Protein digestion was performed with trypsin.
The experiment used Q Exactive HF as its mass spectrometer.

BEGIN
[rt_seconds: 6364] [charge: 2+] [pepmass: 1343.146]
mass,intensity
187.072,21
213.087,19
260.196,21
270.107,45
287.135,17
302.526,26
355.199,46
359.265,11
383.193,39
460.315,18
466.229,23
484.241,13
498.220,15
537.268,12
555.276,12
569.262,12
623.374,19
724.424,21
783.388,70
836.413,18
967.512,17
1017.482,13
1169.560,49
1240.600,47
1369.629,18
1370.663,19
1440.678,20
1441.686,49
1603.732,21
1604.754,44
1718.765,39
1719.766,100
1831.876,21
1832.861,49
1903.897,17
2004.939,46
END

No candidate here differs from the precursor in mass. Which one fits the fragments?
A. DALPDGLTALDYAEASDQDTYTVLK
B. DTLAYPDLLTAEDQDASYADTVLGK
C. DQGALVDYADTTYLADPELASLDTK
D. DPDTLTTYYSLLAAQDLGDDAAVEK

Candidate A. How many b and y ions match? 16 for A, 0 for B, 0 for C and 1 for D.

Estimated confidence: 99%
Fragment ions:
mz,ion
187.07,b2
213.09,int(PD)
260.20,y2
270.11,int(PDG)
359.27,y3
383.19,int(LPDG)
460.32,y4
484.24,int(PDGLT)
555.28,int(PDGLTA)
569.26,b6
623.37,y5
724.42,y6
783.39,b8
836.41,b9-H2O
967.51,b10
1169.56,y10
1240.60,y11
1369.63,y12
1440.68,y13
1603.73,b16
1718.77,b17
1831.88,y16